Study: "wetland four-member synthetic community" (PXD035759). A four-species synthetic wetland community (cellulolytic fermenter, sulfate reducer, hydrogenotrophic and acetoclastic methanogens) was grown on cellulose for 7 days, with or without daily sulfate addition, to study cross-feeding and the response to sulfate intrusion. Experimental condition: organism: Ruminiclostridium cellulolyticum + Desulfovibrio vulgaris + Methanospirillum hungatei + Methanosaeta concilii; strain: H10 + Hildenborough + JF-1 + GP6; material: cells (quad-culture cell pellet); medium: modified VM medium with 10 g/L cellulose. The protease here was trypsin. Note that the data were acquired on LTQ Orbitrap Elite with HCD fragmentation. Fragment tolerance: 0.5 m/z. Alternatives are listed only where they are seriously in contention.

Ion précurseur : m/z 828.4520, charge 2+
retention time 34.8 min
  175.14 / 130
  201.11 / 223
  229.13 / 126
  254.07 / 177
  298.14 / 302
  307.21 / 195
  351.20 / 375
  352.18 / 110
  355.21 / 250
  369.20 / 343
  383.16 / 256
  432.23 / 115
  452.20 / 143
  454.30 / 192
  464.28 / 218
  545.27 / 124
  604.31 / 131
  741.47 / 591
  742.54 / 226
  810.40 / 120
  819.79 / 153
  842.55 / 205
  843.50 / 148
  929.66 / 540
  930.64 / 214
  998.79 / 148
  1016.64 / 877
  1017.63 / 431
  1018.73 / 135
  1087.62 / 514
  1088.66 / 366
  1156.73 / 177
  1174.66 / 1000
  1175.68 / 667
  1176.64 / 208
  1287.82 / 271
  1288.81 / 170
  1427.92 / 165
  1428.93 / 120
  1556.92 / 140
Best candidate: VES[-18.0106]ALSASSTPVIGTVR
Estimated probability: 85%
Other possibilities: none in contention
Chemical formula: C71H122N20O25 | Calculated mass: 1654.8890 Da | Error: +0.3 ppm | Bond coverage: 13 of 16 | Protein: Uncharacterized protein (Ccel_0835, B8I8H9) | Position in protein: 124-140 | Organism: Ruminiclostridium cellulolyticum | Order taken from the database: P11-V12, G14-V16
Peaks accounted for:
- y12, 1174.66
- y10, 1016.64
- y12 isotope, 1175.68
- y7, 741.47
- y9, 929.66
- y11, 1087.62
- y10 isotope, 1017.63
- b4-H2O, 351.20
- y11 isotope, 1088.66
- b4, 369.20
- b3, 298.14
- y13, 1287.82
- y7 isotope, 742.54
- a2, 201.11
- b5-H2O, 464.28
- y9 isotope, 930.64
- y8, 842.55
- a5, 454.30
- y12-H2O, 1156.73
- y13 isotope, 1288.81
- y15, 1427.92
- prec-H2O^2, 819.79
- y16, 1556.92
- y1, 175.14
- b2, 229.13
- y5, 545.27
- y15 isotope, 1428.93
- y4, 432.23
- b4-H2O isotope, 352.18